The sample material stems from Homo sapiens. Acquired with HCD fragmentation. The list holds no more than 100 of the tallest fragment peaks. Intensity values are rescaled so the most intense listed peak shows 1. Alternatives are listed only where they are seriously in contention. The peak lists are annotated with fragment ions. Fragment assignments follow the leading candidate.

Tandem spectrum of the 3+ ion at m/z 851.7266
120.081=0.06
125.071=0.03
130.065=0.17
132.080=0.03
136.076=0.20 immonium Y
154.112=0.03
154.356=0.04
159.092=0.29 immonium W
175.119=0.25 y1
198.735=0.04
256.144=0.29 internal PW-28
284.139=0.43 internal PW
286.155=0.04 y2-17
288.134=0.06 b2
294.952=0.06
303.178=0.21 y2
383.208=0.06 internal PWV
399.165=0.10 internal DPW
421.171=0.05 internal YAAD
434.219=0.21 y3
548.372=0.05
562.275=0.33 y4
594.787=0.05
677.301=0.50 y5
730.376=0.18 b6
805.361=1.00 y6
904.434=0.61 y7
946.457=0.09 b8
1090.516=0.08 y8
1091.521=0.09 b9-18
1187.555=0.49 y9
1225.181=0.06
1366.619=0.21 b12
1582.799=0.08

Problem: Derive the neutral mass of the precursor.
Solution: 2552.158 Da, the result of (m/z minus 1.00728) times 3.

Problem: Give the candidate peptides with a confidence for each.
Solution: WTSLLESEYAADPWVQDQMQR
Confidence: 98%

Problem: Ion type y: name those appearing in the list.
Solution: y1, y2, y3, y4, y5, y6, y7, y8 and y9.